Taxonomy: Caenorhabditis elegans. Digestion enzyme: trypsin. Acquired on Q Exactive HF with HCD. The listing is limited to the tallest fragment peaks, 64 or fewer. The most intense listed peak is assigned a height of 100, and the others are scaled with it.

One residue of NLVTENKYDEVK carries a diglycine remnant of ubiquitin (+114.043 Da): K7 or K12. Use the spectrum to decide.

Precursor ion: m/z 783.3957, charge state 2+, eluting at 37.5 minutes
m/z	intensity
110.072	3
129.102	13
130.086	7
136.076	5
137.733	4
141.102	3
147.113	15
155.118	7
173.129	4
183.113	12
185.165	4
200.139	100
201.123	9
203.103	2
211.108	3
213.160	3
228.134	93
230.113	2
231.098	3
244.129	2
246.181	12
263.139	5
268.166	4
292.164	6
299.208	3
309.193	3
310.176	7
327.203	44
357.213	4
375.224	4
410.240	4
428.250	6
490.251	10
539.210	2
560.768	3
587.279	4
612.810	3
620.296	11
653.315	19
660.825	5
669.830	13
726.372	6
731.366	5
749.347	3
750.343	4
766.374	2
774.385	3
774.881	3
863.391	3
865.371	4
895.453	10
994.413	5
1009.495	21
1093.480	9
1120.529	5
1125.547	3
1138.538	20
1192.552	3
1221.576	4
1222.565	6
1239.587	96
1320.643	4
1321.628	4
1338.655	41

There is a fit between y1 at 147.113, y2 at 246.181 and y4 at 490.251 and K7, and none between y1 at 147.113, y2 at 246.181 and y4 at 490.251 and K12. Assigned site K7: NLVTENK[+114.0429]YDEVK.

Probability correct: 0.99
Fragment matches: y1-H2O 129.102 | y1-NH3 130.086 | Y immonium 136.076 | y1 147.113 | internal VT-CO 173.129 | internal VT-H2O 183.113 | internal LV-CO 185.165 | a2 200.139 | internal VT 201.123 | internal TE-CO 203.103 | b2-NH3 211.108 | internal LV 213.160 | b2 228.134 | internal TE 231.098 | y2 246.181 | a3 299.208 | b3-H2O 309.193 | b3-NH3 310.176 | b3 327.203 | y3-H2O 357.213 | y3 375.224 | b4-H2O 410.240 | b4 428.250 | y4 490.251 | y8-H2O^2 560.768 | b9-H2O^2 587.279 | y9^2 620.296 | y5 653.315 | y10-H2O^2 660.825 | y10^2 669.830 | y11^2 726.372 | p-H2O^2 774.385 | p-NH3^2 774.881 | y6 895.453 | y7 1009.495 | y8-H2O 1120.529 | y8 1138.538 | y9-H2O 1221.576 | y9-NH3 1222.565 | y9 1239.587 | y10-H2O 1320.643 | y10-NH3 1321.628 | y10 1338.655